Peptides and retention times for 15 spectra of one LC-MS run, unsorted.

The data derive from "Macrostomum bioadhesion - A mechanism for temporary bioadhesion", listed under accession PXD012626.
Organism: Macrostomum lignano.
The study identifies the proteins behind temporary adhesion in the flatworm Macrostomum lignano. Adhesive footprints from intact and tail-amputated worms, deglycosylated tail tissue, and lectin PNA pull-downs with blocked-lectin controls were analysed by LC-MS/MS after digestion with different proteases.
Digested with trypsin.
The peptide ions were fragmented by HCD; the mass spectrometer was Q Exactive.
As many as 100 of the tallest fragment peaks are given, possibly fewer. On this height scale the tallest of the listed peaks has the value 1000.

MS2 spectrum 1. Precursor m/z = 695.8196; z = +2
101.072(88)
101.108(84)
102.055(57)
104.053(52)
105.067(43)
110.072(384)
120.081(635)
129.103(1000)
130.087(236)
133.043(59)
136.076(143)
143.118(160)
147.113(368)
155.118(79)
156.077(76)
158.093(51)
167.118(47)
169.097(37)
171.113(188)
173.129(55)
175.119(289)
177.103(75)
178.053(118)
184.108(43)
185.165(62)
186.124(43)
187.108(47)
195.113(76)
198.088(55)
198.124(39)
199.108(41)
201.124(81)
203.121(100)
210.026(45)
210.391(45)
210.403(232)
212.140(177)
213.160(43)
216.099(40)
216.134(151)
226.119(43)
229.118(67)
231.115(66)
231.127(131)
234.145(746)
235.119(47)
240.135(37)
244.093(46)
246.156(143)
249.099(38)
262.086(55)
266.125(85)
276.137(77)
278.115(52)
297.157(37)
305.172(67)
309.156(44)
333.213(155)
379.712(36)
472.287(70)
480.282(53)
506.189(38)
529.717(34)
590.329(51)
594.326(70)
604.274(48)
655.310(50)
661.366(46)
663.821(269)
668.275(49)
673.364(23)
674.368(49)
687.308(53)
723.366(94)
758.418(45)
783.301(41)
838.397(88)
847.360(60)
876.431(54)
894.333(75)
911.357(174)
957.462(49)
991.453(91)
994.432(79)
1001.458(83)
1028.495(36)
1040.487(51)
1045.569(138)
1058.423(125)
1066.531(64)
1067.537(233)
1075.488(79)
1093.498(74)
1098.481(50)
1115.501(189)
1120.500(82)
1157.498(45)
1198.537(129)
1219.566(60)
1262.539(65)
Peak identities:
- 129.10: y1-18
- 234.15: y2
- 120.08: Imm-F
- 147.11: y1
- 663.82: precursor-64^2
- 130.09: y1-17
- 1115.50: y9
- 212.14: b2-64
- 911.36: b7
- 333.21: y3
- 216.13: y2-18
- 136.08: Imm-Y
- 1198.54: y10-64
- 1058.42: b8
- 723.37: y6
- 838.40: y7
- 101.11: a1
- 1001.46: y8
- 994.43: b8-64
- 276.14: b2
- 894.33: b7-17
- 1093.50: b9-64
- 594.33: y5
- 1262.54: y10
- 847.36: b7-64
- 102.06: Imm-E
- 480.28: y4
- 687.31: precursor-17^2
- 104.05: Imm-M
- 1098.48: y9-17
- 668.28: b5
- 604.27: b5-64
- 1157.50: b9
- 506.19: int DENF
- 529.72: b8^2
First choice: KM[+15.9949]NYDENFVSK [very high, 99%]
tR = 25.2 min

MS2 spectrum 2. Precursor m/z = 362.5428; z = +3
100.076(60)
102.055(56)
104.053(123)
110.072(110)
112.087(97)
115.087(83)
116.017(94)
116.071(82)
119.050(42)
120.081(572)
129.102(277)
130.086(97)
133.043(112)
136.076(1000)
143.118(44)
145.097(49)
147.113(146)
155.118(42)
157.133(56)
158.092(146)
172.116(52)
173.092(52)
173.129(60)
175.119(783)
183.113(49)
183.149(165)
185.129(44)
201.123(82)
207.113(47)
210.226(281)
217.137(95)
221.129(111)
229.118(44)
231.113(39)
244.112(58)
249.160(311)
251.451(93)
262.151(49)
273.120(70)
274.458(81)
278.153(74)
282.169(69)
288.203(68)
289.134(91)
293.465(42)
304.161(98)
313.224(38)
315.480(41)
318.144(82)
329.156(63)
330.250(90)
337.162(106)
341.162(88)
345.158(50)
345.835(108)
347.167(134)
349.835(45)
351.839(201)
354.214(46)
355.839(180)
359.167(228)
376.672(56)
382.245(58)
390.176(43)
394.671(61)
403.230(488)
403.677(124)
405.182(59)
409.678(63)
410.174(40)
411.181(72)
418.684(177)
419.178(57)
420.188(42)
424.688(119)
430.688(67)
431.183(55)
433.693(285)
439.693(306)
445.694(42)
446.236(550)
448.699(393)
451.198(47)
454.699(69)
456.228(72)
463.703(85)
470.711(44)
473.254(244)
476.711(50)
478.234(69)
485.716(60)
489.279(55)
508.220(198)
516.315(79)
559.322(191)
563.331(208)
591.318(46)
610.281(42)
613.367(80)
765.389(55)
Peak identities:
- 175.12: y1
- 403.23: y3
- 473.25: b4
- 158.09: y1-17
- 133.04: Imm-C(cam)
- 304.16: y2
- 112.09: Imm-R-17
- 613.37: y5
- 516.32: y4
- 456.23: b4-17
- 102.06: Imm-E
- 183.11: b2-17
- 313.22: b3
First choice: KALC[+57.0215]PIVER [very high, 99%]
tR = 25.2 min

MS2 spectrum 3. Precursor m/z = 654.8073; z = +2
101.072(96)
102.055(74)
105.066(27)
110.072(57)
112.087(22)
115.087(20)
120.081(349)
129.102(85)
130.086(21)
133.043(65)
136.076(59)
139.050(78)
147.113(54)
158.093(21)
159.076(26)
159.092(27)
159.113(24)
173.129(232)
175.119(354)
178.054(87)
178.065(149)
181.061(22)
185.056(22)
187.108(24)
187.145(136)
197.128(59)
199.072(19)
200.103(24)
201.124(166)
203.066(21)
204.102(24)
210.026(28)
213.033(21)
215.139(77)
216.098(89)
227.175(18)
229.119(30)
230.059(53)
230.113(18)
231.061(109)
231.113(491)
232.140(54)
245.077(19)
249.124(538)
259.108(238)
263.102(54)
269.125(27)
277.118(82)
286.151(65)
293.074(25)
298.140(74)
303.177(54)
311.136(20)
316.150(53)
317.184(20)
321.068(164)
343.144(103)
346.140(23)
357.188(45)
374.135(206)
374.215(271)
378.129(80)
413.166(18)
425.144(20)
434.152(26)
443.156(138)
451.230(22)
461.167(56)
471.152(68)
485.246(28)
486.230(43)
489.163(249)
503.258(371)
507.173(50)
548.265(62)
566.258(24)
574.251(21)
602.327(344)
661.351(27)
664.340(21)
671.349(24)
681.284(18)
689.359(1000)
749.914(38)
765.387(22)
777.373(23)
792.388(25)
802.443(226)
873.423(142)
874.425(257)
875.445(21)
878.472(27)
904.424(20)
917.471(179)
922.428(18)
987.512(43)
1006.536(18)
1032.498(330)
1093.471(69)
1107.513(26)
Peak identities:
- 689.36: y6
- 249.12: a2
- 503.26: y4
- 175.12: y1
- 120.08: Imm-F
- 602.33: y5
- 1032.50: y9
- 374.22: y3
- 489.16: b4-18
- 259.11: b2-18
- 173.13: int LS-28
- 802.44: y7
- 374.14: b3-18
- 917.47: y8
- 201.12: int LS
- 231.06: int DD
- 101.07: Imm-Q
- 277.12: b2
- 378.13: int FDD
- 102.06: a1
- 298.14: int DLS-18
- 286.15: y2-17
- 303.18: y2
- 263.10: int FD
- 316.15: int DLS
- 507.17: b4
- 357.19: y3-17
- 486.23: y4-17
- 229.12: int DL
- 485.25: y4-18
- 187.11: int SV
- 671.35: y6-18
- 159.11: int SV-28
- 200.10: int AQ
- 112.09: Imm-R-17
- 158.09: y1-17
- 203.07: int DD-28
First choice: EFDDLSVEAQR [very high, 99%]
Probably co-isolated: GGSTQLTFQVDR [z=2] - y5 664.34, y6 765.39, b8 792.39, y7 878.47, y8 1006.54
tR = 35.7 min

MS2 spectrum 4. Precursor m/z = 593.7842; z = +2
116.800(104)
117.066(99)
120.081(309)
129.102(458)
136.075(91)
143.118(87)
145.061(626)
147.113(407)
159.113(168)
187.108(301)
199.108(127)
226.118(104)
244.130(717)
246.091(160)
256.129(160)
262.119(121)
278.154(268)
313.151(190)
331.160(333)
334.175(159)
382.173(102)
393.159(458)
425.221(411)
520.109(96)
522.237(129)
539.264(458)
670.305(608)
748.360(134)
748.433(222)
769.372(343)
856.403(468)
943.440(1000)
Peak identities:
- 943.44: y8
- 244.13: b3
- 145.06: b2
- 670.31: y5
- 856.40: y7
- 129.10: y1-18
- 539.26: y4
- 393.16: int MNF
- 425.22: y3
- 147.11: y1
- 769.37: y6
- 331.16: b4
- 120.08: Imm-F
- 187.11: int VS
- 278.15: y2
- 313.15: b4-18
- 159.11: int VS-28
- 246.09: int MN
- 522.24: y4-17
- 262.12: int NF
- 226.12: b3-18
- 117.07: a2
First choice: SGVSSVMNFMK [very high, 99%]
tR = 46.2 min

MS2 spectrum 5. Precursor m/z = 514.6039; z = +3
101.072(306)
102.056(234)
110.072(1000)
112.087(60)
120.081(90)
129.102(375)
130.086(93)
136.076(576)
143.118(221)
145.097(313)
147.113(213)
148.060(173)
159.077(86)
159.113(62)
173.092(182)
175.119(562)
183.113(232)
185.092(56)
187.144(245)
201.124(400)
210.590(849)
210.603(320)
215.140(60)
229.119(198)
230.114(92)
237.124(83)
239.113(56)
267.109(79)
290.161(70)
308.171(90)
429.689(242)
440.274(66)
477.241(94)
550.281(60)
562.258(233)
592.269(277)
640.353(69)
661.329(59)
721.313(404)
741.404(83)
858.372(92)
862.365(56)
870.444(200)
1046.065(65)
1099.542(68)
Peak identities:
- 110.07: Imm-H
- 175.12: y1
- 201.12: a2
- 101.07: Imm-Q
- 102.06: Imm-E
- 870.44: y7
- 229.12: b2
- 741.40: y6
- 640.35: y5
- 1099.54: y9
- 440.27: y3
- 550.28: y9^2
- 112.09: Imm-R-17
First choice: VETLTQETAEHKR [very high, 99%]
tR = 19.8 min

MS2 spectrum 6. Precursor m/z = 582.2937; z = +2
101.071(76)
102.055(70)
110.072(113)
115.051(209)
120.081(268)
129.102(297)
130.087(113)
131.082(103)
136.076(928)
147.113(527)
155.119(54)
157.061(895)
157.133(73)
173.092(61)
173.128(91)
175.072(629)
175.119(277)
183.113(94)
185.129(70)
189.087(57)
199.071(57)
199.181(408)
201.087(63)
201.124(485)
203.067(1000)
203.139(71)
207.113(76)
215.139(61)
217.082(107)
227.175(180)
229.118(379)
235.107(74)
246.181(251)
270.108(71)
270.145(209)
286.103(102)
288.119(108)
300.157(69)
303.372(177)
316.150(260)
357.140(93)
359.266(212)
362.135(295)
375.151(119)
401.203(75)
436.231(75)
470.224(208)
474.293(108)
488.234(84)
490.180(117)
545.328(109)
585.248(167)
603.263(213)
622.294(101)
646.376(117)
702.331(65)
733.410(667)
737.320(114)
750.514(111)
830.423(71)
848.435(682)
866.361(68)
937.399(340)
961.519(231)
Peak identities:
- 203.07: b2
- 848.44: y8
- 733.41: y7
- 175.07: a2
- 147.11: y1
- 129.10: y1-18
- 316.15: b3
- 246.18: y2
- 961.52: y9
- 359.27: y3
- 375.15: int DSTA
- 646.38: y6
- 130.09: y1-17
- 545.33: y5
- 288.12: int TAD
- 474.29: y4
- 401.20: int TADL
- 270.11: int TAD-18
- 830.42: y8-18
- 300.16: int ADL
First choice: SDLDSTADLVK [very high, 99%]
tR = 33.6 min

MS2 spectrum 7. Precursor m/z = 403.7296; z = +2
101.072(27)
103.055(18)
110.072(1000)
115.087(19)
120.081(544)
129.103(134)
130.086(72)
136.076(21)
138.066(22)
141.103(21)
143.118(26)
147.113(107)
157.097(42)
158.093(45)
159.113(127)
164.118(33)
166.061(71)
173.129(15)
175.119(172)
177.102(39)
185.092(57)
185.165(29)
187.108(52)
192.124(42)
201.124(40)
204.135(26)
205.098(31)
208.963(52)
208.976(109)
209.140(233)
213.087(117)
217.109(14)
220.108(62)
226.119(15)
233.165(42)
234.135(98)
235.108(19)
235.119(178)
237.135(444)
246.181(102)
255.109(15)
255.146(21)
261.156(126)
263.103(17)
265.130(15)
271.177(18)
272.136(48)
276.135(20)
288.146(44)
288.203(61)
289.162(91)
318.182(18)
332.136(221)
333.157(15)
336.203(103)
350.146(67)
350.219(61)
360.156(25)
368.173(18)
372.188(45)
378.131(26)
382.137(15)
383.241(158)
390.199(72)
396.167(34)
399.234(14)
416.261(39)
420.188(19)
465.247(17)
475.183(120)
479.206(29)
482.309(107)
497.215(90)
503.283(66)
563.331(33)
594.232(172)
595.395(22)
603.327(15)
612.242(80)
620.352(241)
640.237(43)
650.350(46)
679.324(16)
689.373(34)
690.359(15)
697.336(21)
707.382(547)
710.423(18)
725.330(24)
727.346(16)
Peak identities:
- 707.38: y6
- 120.08: Imm-F
- 620.35: y5
- 175.12: y1
- 159.11: a2
- 288.20: y2
- 187.11: b2
- 158.09: y1-17
- 416.26: y3
- 689.37: y6-18
- 563.33: y4
- 101.07: Imm-Q
- 420.19: int SGFQ
- 271.18: y2-17
- 603.33: y5-17
- 226.12: b3-18
- 333.16: int GFQ
- 690.36: y6-17
- 399.23: y3-17
First choice: VSGFQLR [very high, 99%]
Probably co-isolated: HPDFDIVHVK [z=3] - y1 147.11, b2 235.12, y2 246.18, b3 350.15, y3 383.24, y4 482.31, b4 497.22, y5 595.40, b5 612.24, y6 710.42, b6 725.33
tR = 32.5 min

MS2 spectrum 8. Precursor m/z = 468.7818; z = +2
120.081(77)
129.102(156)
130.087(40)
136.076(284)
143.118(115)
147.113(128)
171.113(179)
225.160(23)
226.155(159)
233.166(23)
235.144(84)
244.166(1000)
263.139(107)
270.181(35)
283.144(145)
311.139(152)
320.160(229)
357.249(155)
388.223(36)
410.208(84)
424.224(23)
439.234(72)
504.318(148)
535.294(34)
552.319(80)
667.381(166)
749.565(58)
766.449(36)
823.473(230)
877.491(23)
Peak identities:
- 244.17: y2
- 136.08: Imm-Y
- 823.47: y7
- 320.16: int GVY
- 171.11: b2
- 667.38: y5
- 226.16: y2-18
- 129.10: y1-18
- 357.25: y3
- 311.14: int YF
- 504.32: y4
- 283.14: int YF-28
- 147.11: y1
- 143.12: a2
- 263.14: int VY
- 410.21: int VYF
- 235.14: int VY-28
- 120.08: Imm-F
- 130.09: y1-17
- 766.45: y6
- 270.18: b3
- 424.22: int YFL
First choice: LGVYFLPK [very high, 99%]
tR = 46.4 min

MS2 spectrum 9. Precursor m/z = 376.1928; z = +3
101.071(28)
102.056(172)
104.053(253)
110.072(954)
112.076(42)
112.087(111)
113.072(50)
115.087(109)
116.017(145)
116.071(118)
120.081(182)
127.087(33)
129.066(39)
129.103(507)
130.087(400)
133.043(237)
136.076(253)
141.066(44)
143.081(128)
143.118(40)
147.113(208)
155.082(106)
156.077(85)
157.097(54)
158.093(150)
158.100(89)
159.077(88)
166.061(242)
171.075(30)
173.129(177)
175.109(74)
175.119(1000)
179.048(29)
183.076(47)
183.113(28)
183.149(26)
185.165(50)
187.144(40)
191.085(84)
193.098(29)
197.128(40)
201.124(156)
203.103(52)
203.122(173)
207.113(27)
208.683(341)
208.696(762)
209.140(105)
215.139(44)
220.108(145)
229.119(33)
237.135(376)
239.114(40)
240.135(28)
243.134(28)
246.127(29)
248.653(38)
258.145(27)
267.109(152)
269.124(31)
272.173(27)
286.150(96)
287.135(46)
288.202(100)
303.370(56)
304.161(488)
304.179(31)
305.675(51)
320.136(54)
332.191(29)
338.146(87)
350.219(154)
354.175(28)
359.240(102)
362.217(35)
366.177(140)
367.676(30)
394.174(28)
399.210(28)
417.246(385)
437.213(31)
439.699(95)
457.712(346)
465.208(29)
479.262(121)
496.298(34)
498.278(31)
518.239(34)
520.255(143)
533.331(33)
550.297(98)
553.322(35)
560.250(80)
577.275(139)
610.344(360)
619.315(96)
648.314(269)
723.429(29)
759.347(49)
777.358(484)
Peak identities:
- 175.12: y1
- 110.07: Imm-H
- 304.16: y2
- 777.36: y6
- 417.25: y3
- 457.71: y7^2
- 648.31: y5
- 133.04: Imm-C(cam)
- 102.06: Imm-E
- 350.22: b3
- 158.09: y1-17
- 366.18: int VHE
- 577.28: y4
- 479.26: b4
- 112.09: Imm-R-17
- 550.30: b5
- 286.15: y2-18
- 338.15: int HEA
- 560.25: y4-17
- 320.14: int HEA-18
- 185.17: a2
- 759.35: y6-18
- 287.14: y2-17
- 437.21: int VHEA
- 240.14: b4^2
First choice: IVHEAC[+57.0215]IER [very high, 99%]
tR = 20.8 min

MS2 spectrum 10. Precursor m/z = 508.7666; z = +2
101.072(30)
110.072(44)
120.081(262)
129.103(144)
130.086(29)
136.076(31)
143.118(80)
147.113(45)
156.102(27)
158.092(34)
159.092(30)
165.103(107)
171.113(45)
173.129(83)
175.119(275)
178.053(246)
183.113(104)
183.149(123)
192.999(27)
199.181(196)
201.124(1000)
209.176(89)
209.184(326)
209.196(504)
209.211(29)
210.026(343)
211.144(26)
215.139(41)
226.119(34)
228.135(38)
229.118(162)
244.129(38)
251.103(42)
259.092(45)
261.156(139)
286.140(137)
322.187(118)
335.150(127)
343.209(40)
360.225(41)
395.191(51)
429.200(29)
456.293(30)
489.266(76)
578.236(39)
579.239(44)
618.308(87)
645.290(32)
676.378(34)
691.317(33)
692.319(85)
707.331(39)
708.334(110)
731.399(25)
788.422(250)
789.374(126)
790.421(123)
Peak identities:
- 201.12: a2
- 788.42: y7
- 229.12: b2
- 129.10: y1-18
- 261.16: y2
- 286.14: b3
- 618.31: y5
- 489.27: y4
- 147.11: y1
- 360.23: y3
- 244.13: y2-17
- 429.20: int GLEE
- 130.09: y1-17
- 731.40: y6
First choice: DLGLEEVNK [very high, 99%]
tR = 33.5 min

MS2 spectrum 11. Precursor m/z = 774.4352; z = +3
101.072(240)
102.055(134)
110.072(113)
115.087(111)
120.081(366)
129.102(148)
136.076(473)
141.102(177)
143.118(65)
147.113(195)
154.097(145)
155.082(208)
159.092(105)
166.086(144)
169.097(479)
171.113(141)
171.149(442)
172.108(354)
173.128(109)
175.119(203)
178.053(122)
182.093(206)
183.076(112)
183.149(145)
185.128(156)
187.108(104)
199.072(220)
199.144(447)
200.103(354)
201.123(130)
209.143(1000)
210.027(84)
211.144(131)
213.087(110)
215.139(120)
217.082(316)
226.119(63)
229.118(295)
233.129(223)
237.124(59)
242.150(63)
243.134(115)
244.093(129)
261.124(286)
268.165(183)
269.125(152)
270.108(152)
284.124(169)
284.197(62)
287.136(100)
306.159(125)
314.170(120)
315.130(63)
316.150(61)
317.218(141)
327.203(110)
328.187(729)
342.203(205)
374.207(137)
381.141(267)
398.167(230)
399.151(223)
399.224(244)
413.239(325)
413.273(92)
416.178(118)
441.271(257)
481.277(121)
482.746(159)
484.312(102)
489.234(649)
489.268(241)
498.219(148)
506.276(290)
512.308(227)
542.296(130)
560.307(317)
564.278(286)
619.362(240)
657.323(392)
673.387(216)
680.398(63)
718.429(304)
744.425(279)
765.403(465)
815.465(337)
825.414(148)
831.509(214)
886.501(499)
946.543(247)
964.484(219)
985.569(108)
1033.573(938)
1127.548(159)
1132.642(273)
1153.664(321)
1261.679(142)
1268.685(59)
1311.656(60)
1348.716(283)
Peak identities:
- 328.19: b3
- 489.23: int PYLD
- 886.50: y10
- 136.08: Imm-Y
- 199.14: b2
- 171.15: a2
- 657.32: int PAPYLD
- 815.47: y9
- 413.24: int VEIA
- 1153.66: y13
- 560.31: y6
- 744.43: y8
- 441.27: b4
- 489.27: y5
- 512.31: b5
- 673.39: y7
- 342.20: int VEI
- 147.11: y1
- 268.17: int PAV
- 284.12: int DPA
- 129.10: y1-18
- 317.22: y3
- 374.21: int PYL
- 102.06: Imm-E
- 542.30: y6-18
- 244.09: int AGD
- 481.28: int PAVAAA
- 314.17: int EIA
- 327.20: int AAAI
- 985.57: y11
- 484.31: a5
- 315.13: int AGDA
- 680.40: b7
- 242.15: int AVA
- 1268.69: y14
First choice: VVEIAPAPYLDPAVAAAIAGDAVK [high, 90%]
tR = 61.1 min

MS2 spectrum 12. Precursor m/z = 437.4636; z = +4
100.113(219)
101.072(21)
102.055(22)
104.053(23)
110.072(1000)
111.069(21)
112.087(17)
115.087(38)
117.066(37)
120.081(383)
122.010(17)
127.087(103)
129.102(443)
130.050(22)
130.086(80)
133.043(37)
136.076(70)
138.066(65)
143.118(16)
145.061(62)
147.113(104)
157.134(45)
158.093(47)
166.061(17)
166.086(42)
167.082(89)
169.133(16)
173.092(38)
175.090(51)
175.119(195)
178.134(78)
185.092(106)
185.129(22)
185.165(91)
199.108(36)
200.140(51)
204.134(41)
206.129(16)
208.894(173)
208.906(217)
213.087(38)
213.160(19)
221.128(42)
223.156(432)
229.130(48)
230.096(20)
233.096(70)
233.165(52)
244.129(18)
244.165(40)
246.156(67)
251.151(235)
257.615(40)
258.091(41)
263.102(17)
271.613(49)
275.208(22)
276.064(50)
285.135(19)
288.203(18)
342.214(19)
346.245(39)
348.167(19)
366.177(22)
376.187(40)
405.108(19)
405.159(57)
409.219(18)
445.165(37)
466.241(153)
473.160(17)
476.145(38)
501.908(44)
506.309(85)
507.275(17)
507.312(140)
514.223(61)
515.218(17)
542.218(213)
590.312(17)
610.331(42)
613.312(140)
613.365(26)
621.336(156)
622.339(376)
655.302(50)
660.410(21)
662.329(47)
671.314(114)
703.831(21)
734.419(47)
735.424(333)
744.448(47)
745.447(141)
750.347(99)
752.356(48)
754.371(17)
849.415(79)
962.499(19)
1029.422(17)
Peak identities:
- 110.07: Imm-H
- 129.10: y1-18
- 120.08: Imm-F
- 542.22: int PC[+57.0215]FH
- 147.11: y1
- 750.35: y6
- 130.09: y1-17
- 849.42: y7
- 145.06: b2
- 405.16: int PC[+57.0215]F
- 655.30: int PC[+57.0215]FHI
- 752.36: y12^2
- 501.91: y12^3
- 346.25: y3
- 476.15: int C[+57.0215]DEA
- 445.17: int C[+57.0215]FH
- 117.07: a2
- 133.04: Imm-C(cam)
- 102.06: Imm-E
- 275.21: y2
- 703.83: y11^2
- 405.11: int C[+57.0215]DE
- 962.50: y8
- 244.13: b3
- 590.31: y5
- 754.37: int PC[+57.0215]FHIV
First choice: SGVPC[+57.0215]FHIVC[+57.0215]DEAKK [very high, 99%]
tR = 33.1 min

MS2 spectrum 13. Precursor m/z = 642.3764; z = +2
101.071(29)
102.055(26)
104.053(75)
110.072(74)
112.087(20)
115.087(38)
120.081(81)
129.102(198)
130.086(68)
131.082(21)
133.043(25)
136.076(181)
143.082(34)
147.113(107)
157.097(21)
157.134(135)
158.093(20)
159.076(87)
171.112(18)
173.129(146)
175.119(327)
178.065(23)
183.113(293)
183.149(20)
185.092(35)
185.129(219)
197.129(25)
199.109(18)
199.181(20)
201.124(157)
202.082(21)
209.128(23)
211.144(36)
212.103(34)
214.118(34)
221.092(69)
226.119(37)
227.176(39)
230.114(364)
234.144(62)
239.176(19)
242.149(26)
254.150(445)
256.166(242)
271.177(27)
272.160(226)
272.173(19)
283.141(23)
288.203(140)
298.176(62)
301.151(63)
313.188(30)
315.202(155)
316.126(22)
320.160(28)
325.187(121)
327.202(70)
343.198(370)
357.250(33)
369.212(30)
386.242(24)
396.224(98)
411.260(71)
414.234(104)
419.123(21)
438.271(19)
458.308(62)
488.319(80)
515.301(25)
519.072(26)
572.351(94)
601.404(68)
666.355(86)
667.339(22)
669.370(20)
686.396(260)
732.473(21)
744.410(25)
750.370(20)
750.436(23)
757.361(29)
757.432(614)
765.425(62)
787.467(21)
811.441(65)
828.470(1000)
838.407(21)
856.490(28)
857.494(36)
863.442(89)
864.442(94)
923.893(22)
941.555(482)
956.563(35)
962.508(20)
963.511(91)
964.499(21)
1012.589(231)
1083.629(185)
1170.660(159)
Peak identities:
- 828.47: y8
- 757.43: y7
- 941.56: y9
- 254.15: b3-18
- 343.20: b4
- 230.11: int SAA
- 175.12: y1
- 183.11: b2-18
- 686.40: y6
- 256.17: int AAL
- 1012.59: y10
- 272.16: b3
- 185.13: int AL
- 1083.63: y11
- 1170.66: y12
- 201.12: b2
- 315.20: a4
- 173.13: a2
- 288.20: y2
- 157.13: int AL-28
- 325.19: b4-18
- 572.35: y5
- 159.08: int SA
- 327.20: int AALA
- 811.44: y8-17
- 458.31: y4
- 227.18: int LL
- 115.09: int AA-28
- 143.08: int AA
- 212.10: int SAA-18
- 271.18: y2-17
- 131.08: int SA-28
- 669.37: y6-17
- 112.09: Imm-R-17
- 158.09: y1-17
- 199.18: int LL-28
- 438.27: b5-18
- 171.11: int GL
First choice: ISAALAANNGLLR [very high, 99%]
tR = 38.7 min

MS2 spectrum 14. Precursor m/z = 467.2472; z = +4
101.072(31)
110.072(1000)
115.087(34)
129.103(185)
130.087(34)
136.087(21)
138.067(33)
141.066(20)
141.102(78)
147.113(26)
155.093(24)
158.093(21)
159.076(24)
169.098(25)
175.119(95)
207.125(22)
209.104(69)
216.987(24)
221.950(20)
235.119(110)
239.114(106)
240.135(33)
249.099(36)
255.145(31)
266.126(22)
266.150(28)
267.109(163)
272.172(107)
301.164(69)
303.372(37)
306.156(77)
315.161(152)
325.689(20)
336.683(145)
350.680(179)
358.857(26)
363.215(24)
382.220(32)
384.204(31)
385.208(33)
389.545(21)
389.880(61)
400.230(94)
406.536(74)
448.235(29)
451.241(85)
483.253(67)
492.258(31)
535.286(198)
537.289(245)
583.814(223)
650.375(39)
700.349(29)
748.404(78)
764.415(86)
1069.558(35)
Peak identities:
- 110.07: Imm-H
- 537.29: y4
- 583.81: y10^2
- 535.29: y9^2
- 350.68: b6^2
- 267.11: b2
- 315.16: b5^2
- 235.12: int PH
- 272.17: y2
- 239.11: a2
- 175.12: y1
- 400.23: y3
- 764.42: y6
- 451.24: y7^2
- 141.10: int AP-28
- 306.16: b5-18^2
- 301.16: y7^3
- 209.10: int HA
- 483.25: b9^2
- 650.38: y5
- 249.10: b2-18
- 1069.56: y9
- 382.22: y3-18
- 492.26: b4
- 101.07: Imm-Q
- 255.15: y2-17
- 700.35: b6
- 266.15: int APP
- 169.10: int AP
- 363.22: int KPH
- 207.13: int PH-28
- 266.13: int HQ
- 158.09: y1-17
- 389.55: y10^3
- 325.69: y5^2
First choice: HEKPHAPPAHNIHQPR [very high, 99%]
tR = 14.6 min

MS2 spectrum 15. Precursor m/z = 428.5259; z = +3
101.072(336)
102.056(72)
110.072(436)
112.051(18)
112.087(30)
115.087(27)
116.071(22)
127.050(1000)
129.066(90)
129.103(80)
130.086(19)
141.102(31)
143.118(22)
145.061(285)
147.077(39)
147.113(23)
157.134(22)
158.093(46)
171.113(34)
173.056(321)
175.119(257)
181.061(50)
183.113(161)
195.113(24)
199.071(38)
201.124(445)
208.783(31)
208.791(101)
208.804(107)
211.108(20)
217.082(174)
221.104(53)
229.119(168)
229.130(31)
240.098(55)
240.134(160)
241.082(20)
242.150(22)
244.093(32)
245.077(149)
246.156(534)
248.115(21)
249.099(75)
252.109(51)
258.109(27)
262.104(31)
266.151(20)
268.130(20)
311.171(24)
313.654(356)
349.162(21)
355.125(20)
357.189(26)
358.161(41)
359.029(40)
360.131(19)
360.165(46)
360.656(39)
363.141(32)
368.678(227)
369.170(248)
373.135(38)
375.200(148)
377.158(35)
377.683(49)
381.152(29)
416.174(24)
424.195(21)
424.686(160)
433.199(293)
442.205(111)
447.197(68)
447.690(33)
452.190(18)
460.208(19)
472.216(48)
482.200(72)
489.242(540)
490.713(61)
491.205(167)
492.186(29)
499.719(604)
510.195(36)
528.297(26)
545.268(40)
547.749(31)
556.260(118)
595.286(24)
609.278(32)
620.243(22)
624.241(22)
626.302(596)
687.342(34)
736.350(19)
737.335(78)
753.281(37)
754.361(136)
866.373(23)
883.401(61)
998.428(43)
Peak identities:
- 499.72: y8^2
- 626.30: y5
- 489.24: y4
- 246.16: y2
- 201.12: int DL-28
- 110.07: Imm-H
- 313.65: y5^2
- 101.07: Imm-Q
- 173.06: b2
- 433.20: y7-18^2
- 145.06: a2
- 175.12: y1
- 369.17: y6-17^2
- 368.68: y6-18^2
- 217.08: int DE-28
- 229.12: int DL
- 491.21: y8-17^2
- 245.08: int DE
- 375.20: y3
- 754.36: y6
- 556.26: y9^2
- 442.21: y7^2
- 737.34: y6-17
- 102.06: Imm-E
- 490.71: y8-18^2
- 883.40: y7
- 240.10: int EQ-18
- 252.11: int HN
- 377.68: y6^2
- 472.22: y4-17
- 158.09: y1-17
- 998.43: y8
- 358.16: int LDE
- 373.14: int DEQ
- 510.20: int DEQH
- 244.09: int NE
- 363.14: int HNE-18
- 609.28: y5-17
- 547.75: y9-17^2
- 229.13: y2-17
- 112.09: Imm-R-17
- 381.15: int HNE
- 258.11: int EQ
- 357.19: y3-18
- 866.37: y7-17
- 355.13: int DEQ-18
- 268.13: b3-18
- 736.35: y6-18
- 452.19: int HNEA
First choice: GDLDEQHNEAR [very high, 99%]
tR = 15.7 min